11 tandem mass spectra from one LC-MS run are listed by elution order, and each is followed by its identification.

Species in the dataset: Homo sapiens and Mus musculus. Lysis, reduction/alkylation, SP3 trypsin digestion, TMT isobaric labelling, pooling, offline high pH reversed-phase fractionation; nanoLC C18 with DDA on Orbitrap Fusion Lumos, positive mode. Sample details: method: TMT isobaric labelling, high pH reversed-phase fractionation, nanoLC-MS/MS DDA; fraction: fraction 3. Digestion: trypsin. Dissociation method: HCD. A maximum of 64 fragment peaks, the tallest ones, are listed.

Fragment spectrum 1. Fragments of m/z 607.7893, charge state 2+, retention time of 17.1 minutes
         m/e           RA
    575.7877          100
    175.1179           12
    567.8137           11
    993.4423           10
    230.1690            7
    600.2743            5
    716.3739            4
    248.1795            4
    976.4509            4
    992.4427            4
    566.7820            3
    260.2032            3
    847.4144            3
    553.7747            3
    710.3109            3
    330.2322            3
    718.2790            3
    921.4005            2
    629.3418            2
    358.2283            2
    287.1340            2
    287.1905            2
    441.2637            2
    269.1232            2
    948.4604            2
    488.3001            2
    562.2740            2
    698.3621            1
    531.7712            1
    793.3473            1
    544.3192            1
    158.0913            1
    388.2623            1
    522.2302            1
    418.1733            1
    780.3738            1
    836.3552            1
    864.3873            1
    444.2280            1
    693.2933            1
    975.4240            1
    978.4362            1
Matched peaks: 575.79 prec-CH4SO++; 175.12 y1; 230.17 intact tag; 716.37 b6-CH4SO; 976.45 b8-CH4SO; 847.41 b7-CH4SO; 710.31 y6; 330.23 a2; 629.34 b5-CH4SO; 358.23 b2; 287.13 y2-NH3; 287.19 b1; 441.26 b3-CH4SO; 793.35 y7-CH4SO; 158.09 y1-NH3; 522.23 y4; 418.17 y3-NH3; 780.37 b6; 864.39 y8-CH4SO
Ranked matches:
#1 (tmt)-GAM(ox)TSSMER | fairly high
Chemical formula: C44[13C]4H84N13[15N]O18S2; Error: +0.5 ppm; Explained intensity: 70%; Cleavages seen: 6 of 8

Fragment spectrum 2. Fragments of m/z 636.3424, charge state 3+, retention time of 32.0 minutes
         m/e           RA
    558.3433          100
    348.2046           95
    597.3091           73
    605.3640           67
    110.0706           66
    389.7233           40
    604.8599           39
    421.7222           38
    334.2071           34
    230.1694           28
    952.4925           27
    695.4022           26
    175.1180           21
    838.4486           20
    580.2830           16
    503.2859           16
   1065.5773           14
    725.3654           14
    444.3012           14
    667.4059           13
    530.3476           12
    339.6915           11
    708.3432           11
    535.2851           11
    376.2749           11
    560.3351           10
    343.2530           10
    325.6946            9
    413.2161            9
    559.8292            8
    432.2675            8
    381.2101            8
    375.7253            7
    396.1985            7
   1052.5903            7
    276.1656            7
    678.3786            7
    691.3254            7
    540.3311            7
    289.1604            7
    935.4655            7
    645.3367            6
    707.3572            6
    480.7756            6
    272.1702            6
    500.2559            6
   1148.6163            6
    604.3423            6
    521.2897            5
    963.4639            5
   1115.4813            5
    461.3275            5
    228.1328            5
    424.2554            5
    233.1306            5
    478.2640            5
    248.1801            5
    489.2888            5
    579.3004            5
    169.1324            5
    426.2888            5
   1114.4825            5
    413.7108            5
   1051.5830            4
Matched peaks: 558.34 b3; 348.20 b4++; 597.31 y5; 110.07 Imm-H; 421.72 b5++; 230.17 intact tag; 952.49 y8; 695.40 b4; 175.12 y1; 838.45 y7; 580.28 y5-NH3; 1065.58 y9; 725.37 y6; 444.30 b2; 667.41 a4; 530.35 a3; 339.69 b4-NH3++; 708.34 y6-NH3; 535.29 b7++; 343.25 b1; 396.20 y3-NH3; 276.17 y2; 678.38 b4-NH3; 540.33 b3-H2O; 935.47 y8-NH3; 707.36 y6-H2O; 500.26 y4; 1148.62 y10-CH4SO; 228.13 internal IN; 478.26 b6++; 579.30 y5-H2O; 426.29 b2-H2O
Ranked matches:
#1 (tmt)-LTNHM(ox)INLQPSHTR | high
Chemical formula: C78[13C]4H136N25[15N]O24S; Error: +0.4 ppm; Explained intensity: 65%; Cleavages seen: 12 of 13

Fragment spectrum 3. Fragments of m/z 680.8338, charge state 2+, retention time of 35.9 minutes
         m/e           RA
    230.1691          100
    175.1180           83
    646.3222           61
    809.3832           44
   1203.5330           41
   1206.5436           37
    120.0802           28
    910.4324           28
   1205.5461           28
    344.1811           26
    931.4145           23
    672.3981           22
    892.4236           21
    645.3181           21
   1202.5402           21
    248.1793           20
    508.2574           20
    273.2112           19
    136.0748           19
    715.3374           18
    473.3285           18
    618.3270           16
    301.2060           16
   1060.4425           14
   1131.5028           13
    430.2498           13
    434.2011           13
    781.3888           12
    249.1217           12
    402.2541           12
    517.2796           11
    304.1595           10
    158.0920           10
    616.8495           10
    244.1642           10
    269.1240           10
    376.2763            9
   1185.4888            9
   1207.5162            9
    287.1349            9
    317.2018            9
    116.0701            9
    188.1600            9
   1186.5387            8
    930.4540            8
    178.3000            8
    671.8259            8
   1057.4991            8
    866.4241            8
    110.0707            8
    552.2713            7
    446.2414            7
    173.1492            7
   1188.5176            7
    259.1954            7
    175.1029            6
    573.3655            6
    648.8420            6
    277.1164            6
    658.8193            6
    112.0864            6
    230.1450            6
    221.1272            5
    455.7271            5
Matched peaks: 230.17 intact tag; 175.12 y1; 646.32 b4; 809.38 b5; 120.08 Imm-F; 910.43 b6; 931.41 y7; 892.42 b6-H2O; 273.21 a1; 136.07 Imm-Y; 715.34 y5; 618.33 a4; 301.21 b1; 430.25 b2; 434.20 y3-NH3; 781.39 a5; 249.12 internal TF; 402.25 a2; 517.28 b3; 304.16 y2; 158.09 y1-NH3; 287.13 y2-NH3; 1186.54 b8; 671.83 prec-H2O++; 1057.50 b7; 552.27 y4; 277.12 internal FE; 112.09 Imm-R-NH3; 221.13 internal TF-CO
Ranked matches:
#1 (tmt)-AESEYTFER | high
Chemical formula: C57[13C]4H90N13[15N]O21; Error: +1.5 ppm; Explained intensity: 58%; Cleavages seen: 8 of 8

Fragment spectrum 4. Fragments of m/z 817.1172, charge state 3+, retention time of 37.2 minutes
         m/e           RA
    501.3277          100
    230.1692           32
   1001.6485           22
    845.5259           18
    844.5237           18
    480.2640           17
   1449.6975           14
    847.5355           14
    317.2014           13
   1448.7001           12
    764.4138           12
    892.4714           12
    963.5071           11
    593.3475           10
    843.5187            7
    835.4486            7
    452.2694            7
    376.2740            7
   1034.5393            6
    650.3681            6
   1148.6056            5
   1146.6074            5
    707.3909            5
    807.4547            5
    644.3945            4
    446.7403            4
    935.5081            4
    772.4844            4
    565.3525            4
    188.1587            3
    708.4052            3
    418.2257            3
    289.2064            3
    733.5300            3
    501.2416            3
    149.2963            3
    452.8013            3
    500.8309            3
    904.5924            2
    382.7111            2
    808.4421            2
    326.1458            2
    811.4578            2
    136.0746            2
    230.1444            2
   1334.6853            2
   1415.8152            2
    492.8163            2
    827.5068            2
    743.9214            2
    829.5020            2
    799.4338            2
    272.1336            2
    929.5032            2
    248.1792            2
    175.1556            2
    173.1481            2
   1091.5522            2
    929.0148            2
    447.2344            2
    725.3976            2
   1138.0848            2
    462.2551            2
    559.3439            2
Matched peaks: 501.33 y5++; 230.17 intact tag; 1001.65 y5; 480.26 b2; 1449.70 b16 M+1; 317.20 b1; 1448.70 b16; 764.41 b6; 892.47 b8; 963.51 b9; 593.35 b3; 835.45 b7; 452.27 a2; 376.27 y1; 1034.54 b10; 650.37 b4; 707.39 b5; 807.45 a7; 935.51 a9; 565.35 a3; 708.41 y11++; 289.21 a1; 733.53 y2; 452.80 y4++; 904.59 y4; 136.07 Imm-Y; 492.82 y5-NH3++; 743.92 y12++; 799.43 y14-NH3++; 1091.55 b11; 462.26 b2-H2O
Ranked matches:
#1 (tmt)-SYLGGGAGAAGGGGADPGNK(tmt)K(tmt) | high
Chemical formula: C97[13C]12H176N27[15N]3O33; Error: -1.3 ppm; Explained intensity: 72%; Cleavages seen: 15 of 20

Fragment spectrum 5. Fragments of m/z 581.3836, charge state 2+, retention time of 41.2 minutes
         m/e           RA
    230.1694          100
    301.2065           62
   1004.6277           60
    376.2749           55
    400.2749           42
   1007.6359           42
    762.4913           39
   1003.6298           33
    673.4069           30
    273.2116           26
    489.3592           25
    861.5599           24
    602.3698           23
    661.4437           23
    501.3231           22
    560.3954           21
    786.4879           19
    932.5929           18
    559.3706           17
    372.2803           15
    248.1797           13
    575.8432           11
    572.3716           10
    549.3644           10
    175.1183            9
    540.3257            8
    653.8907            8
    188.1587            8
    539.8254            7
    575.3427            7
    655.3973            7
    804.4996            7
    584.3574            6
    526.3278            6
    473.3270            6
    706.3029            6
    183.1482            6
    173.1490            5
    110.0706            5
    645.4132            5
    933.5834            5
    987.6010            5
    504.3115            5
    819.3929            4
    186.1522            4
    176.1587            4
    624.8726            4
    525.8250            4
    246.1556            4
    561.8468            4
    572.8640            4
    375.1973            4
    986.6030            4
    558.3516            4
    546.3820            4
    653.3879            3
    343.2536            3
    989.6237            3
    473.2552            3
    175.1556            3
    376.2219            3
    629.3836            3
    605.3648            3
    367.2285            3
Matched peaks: 230.17 intact tag; 301.21 b1; 376.27 y1; 400.27 b2; 762.49 y5; 673.41 b5; 273.21 a1; 489.36 y2; 861.56 y6; 602.37 b4; 661.44 y4; 501.32 b3; 560.40 y3; 786.49 b6; 372.28 a2; 572.37 prec-H2O++; 655.40 b5-H2O; 584.36 b4-H2O; 473.33 a3; 645.41 a5; 572.86 prec-NH3++
Ranked matches:
#1 (tmt)-AVTTALK(tmt) | high
Chemical formula: C47[13C]8H98N10[15N]2O14; Error: -0.7 ppm; Explained intensity: 60%; Cleavages seen: 6 of 6

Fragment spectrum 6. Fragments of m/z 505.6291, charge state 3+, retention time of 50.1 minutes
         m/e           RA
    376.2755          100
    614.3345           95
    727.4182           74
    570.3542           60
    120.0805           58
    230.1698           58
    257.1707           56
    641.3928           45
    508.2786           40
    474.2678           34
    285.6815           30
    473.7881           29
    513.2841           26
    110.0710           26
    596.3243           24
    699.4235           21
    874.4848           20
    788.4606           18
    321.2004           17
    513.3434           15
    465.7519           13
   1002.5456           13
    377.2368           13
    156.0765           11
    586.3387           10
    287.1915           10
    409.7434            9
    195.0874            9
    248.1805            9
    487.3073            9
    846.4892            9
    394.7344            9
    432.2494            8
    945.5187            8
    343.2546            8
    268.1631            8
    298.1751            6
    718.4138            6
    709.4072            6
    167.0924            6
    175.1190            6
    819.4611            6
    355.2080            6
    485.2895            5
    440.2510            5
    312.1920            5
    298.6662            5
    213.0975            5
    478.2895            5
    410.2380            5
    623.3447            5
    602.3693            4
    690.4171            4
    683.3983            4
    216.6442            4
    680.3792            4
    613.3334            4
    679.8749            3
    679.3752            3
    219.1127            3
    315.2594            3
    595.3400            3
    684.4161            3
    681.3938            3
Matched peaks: 376.28 y1; 614.33 b4; 727.42 b5; 570.35 y3; 120.08 Imm-F; 230.17 intact tag; 257.17 y2++; 641.39 y4; 285.68 y3++; 513.28 b3; 110.07 Imm-H; 596.32 b4-H2O; 699.42 a5; 874.48 b6; 788.46 y5; 321.20 y4++; 1002.55 b8; 586.34 a4; 287.19 b1; 195.09 internal GH; 846.49 a6; 394.73 y5++; 945.52 b7; 709.41 b5-H2O; 167.09 internal GH-CO; 485.29 a3; 219.11 internal FA
Ranked matches:
#1 (tmt)-GPETLFAGHK(tmt) | high
Chemical formula: C64[13C]8H113N15[15N]2O18; Error: -0.3 ppm; Explained intensity: 72%; Cleavages seen: 8 of 9

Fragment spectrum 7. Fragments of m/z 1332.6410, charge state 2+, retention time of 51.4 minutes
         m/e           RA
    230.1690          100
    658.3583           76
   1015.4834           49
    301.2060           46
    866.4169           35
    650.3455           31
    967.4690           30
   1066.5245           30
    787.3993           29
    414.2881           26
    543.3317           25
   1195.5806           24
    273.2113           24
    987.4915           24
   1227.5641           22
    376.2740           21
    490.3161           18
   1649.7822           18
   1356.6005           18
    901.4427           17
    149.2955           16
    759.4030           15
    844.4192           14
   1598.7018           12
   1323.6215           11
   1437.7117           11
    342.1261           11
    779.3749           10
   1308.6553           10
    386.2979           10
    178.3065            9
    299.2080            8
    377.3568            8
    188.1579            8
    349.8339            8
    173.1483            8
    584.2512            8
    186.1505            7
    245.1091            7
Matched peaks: 230.17 intact tag; 658.36 b4; 1015.48 b8; 301.21 b1; 866.42 y5; 650.35 y3; 967.47 y6; 787.40 b5; 414.29 b2; 543.33 b3; 1195.58 y8; 273.21 a1; 987.49 a8; 1227.56 b10; 376.27 y1; 490.32 y2; 1649.78 y12; 1356.60 b11; 901.44 b7; 759.40 a5; 844.42 b6; 1323.62 prec-H2O++; 1437.71 y10; 342.13 internal PDE; 1308.66 y9; 386.30 a2; 584.25 internal PDEIE
Ranked matches:
#1 (tmt)-AIEDEGGNPDEIEVTSEC(cam)NK(tmt) | high
Chemical formula: C104[13C]8H180N26[15N]2O44S; Error: +1.4 ppm; Explained intensity: 85%; Cleavages seen: 16 of 19

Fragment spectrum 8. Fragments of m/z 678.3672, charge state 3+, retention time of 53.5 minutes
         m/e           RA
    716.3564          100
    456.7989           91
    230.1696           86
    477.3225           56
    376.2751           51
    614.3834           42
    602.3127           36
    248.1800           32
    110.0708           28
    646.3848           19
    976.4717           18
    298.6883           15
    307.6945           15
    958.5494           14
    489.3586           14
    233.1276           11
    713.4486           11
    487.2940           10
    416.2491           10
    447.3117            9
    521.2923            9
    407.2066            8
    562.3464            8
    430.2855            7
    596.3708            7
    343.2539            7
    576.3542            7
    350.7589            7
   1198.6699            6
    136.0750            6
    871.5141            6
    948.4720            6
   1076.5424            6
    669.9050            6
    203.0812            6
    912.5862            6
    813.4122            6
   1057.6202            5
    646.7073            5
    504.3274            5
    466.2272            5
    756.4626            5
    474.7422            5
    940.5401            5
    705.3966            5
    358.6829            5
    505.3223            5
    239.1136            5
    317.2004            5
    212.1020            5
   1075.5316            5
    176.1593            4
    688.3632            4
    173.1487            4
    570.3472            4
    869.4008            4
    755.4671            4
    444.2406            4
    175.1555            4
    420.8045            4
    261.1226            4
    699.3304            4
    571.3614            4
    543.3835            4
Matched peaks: 716.36 b4; 230.17 intact tag; 477.32 y2; 376.28 y1; 614.38 y3; 602.31 b3; 110.07 Imm-H; 976.47 b6; 298.69 y3-H2O++; 307.69 y3++; 958.55 y7; 233.13 internal PY-CO; 713.45 y4; 416.25 b1; 596.37 y3-H2O; 136.08 Imm-Y; 871.51 y6; 948.47 a6; 813.41 b5; 1057.62 y8; 940.54 y7-H2O; 239.11 internal HT; 212.10 internal NP; 1075.53 b7; 688.36 a4; 261.12 internal PY; 699.33 b4-NH3
Ranked matches:
#1 (tmt)-WADNPYVSGTVHTK(tmt) | high
Chemical formula: C87[13C]8H143N21[15N]2O26; Error: +0.7 ppm; Explained intensity: 62%; Cleavages seen: 11 of 13

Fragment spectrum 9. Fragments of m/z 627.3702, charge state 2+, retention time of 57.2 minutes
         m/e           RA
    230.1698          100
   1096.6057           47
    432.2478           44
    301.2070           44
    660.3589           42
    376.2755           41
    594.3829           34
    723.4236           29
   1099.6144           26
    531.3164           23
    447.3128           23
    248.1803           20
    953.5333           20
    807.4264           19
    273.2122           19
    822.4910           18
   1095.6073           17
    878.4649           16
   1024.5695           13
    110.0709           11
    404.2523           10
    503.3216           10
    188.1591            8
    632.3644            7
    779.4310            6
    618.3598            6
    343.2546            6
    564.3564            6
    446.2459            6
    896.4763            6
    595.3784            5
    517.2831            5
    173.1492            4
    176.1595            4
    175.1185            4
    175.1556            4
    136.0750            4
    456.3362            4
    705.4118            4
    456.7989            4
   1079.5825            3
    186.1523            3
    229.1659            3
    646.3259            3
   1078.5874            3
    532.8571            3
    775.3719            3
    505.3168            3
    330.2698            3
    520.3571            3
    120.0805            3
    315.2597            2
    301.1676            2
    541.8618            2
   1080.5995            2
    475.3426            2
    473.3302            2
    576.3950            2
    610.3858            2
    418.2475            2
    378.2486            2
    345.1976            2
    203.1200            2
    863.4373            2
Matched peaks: 230.17 intact tag; 432.25 b2; 301.21 b1; 660.36 b4; 376.28 y1; 594.38 y3; 723.42 y4; 531.32 b3; 447.31 y2; 953.53 y6; 807.43 b5; 273.21 a1; 822.49 y5; 878.46 b6; 404.25 a2; 503.32 a3; 632.36 a4; 779.43 a5; 618.36 prec-H2O++; 705.41 y4-H2O; 120.08 Imm-F
Ranked matches:
#1 (tmt)-AMVEFAK(tmt) | high
Chemical formula: C52[13C]8H98N10[15N]2O14S; Error: +0.3 ppm; Explained intensity: 67%; Cleavages seen: 6 of 6

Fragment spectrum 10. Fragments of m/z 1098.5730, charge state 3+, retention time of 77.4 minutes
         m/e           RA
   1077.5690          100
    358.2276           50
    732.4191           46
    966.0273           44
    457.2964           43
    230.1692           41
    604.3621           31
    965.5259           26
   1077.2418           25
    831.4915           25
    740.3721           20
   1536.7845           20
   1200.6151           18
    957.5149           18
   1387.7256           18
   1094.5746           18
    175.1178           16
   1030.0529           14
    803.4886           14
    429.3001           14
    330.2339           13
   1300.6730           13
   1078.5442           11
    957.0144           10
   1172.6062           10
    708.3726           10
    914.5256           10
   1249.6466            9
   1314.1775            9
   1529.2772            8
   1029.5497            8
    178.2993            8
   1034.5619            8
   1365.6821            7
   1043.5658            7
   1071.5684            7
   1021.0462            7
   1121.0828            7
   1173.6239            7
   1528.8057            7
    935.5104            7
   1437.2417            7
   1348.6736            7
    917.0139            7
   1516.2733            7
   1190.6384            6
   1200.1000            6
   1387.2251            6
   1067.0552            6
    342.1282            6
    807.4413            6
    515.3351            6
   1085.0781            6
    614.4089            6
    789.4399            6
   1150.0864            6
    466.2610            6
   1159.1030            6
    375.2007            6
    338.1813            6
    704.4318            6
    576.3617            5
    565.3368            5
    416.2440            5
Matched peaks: 358.23 b1; 732.42 b4; 966.03 y18++ M+1; 457.30 b2; 230.17 intact tag; 604.36 b3; 965.53 y18++; 1077.24 prec-CH4SO+++; 831.49 b5; 740.37 y6; 957.51 y18-NH3++ M+1; 1094.57 y9; 175.12 y1; 1030.05 y19++ M+1; 429.30 a2; 330.23 a1; 1300.67 b9-CH4SO; 957.01 y18-NH3++; 1172.61 b8-CH4SO; 914.53 b6-CH4SO; 1029.55 y19++; 1043.57 b7-CH4SO; 1021.05 y19-NH3++; 917.01 y17++; 1190.64 y10-NH3; 1085.08 y20-H2O++; 789.44 y14++; 1150.09 y21-NH3++; 466.26 internal PPGTL; 375.20 internal VFQ; 338.18 y2; 704.43 a4; 576.36 a3; 565.34 internal PPGTLV
Ranked matches:
#1 (tmt)-QVFQVM(ox)EEQPPGTLVGTIPTRPGFTYR | high
Chemical formula: C146[13C]4H234N37[15N]O43S; Error: -4.4 ppm; Explained intensity: 62%; Cleavages seen: 13 of 26

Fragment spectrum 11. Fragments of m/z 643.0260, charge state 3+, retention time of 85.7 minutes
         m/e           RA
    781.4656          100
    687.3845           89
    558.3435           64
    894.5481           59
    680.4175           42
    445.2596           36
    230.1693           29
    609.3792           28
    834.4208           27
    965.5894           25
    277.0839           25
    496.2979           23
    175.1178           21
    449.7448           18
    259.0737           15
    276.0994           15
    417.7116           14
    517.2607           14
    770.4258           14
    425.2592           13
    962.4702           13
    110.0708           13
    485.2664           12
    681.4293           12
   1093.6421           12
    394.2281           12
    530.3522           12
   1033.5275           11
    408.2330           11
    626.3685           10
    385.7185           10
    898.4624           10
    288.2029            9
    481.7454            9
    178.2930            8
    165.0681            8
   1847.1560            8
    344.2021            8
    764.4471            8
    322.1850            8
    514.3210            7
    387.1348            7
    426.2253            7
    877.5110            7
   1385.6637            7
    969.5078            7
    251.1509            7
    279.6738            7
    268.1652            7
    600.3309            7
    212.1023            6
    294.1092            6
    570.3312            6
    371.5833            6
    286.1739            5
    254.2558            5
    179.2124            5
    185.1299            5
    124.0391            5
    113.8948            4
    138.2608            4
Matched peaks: 781.47 y7; 687.38 b4; 558.34 b3; 894.55 y8; 680.42 y6; 445.26 b2; 230.17 intact tag; 609.38 y5; 834.42 b5; 965.59 y9; 277.08 internal EM(ox); 496.30 y4; 175.12 y1; 259.07 internal EM(ox)-H2O; 276.10 internal M(ox)Q; 770.43 b5-CH4SO; 425.26 y3; 962.47 b6; 110.07 Imm-H; 1093.64 y10; 530.35 a3; 408.23 y3-NH3; 288.20 y2; 322.19 internal LAH; 251.15 internal HL; 268.17 internal AIT-H2O; 286.17 internal AIT; 185.13 internal AI
Ranked matches:
#1 (tmt)-NTIEM(ox)QAITALAHLR | high
Chemical formula: C80[13C]4H144N23[15N]O25S; Error: +0.1 ppm; Explained intensity: 72%; Cleavages seen: 13 of 14